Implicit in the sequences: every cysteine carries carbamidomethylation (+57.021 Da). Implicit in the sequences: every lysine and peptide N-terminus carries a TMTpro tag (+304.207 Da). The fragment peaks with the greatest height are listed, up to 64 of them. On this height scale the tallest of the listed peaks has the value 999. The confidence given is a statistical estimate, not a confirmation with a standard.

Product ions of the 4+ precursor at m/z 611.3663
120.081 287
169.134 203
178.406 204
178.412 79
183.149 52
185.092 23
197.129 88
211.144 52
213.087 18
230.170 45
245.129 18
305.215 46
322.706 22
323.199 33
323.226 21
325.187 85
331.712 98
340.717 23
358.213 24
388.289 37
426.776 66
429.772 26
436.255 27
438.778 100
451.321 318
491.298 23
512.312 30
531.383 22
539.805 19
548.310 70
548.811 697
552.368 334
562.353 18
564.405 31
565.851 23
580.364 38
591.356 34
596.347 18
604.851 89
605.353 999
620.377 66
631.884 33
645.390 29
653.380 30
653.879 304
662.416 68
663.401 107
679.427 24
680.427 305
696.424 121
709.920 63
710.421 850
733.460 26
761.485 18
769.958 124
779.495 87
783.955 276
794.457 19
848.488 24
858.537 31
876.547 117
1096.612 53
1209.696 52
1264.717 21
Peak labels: {"y(1) +K": 451.32, "y(2) +T": 552.37, "y(3) +Q": 680.43, "y(3)^2": 340.72, "y(4) +V": 779.50, "y(5) +P": 876.55, "y(5)^2": 438.78, "y(6)^2 +F": 512.31, "b(2)^2 +KD": 426.78, "b(3)^2 +E": 491.30, "b(4) +D": 1096.61, "b(4)^2": 548.81, "b(5) +I": 1209.70, "b(5)^2": 605.35, "b(6)^2 +P": 653.88, "b(7)^2 +L": 710.42, "b(8)^2 +F": 783.96, "y(3)-H2O": 662.42, "y(3)-NH3": 663.40, "y(3)-H2O^2": 331.71, "y(4)-H2O": 761.49, "y(5)-H2O": 858.54, "y(5)-H2O^2": 429.77, "b(4)-H2O^2": 539.81, "b(5)-H2O^2": 596.35, "PV-CO internal": 169.13, "IP-CO internal": 183.15, "PV internal": 197.13, "IP internal": 211.14, "FP internal": 245.13, "PVQ internal": 325.19, "PLF internal": 358.21, "imm. F": 120.08, "whole tag": 305.22}
Candidate peptides: {"KDEDIPLFPVQTK": "99%"}
Calculated monoisotopic mass: 2441.4351 Da
Share of listed intensity explained: 81%
From protein: ATP-dependent RNA helicase DDX24 (DDX24, Q9GZR7)
Order taken from the database: K1-D2

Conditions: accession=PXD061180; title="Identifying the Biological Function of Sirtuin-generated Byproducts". Sampled organism(s): Homo sapiens. Sample details: strain: HCT116; material: cell lysate; extract: soluble fraction after 48-58 °C heat gradient; multiplexed treatments: water control, O-acetyl-ADP-ribose, ADP-ribose, nicotinamide, NAD, AMP (1 mM each). The protease here was trypsin. Acquisition: HCD on Orbitrap Fusion Lumos.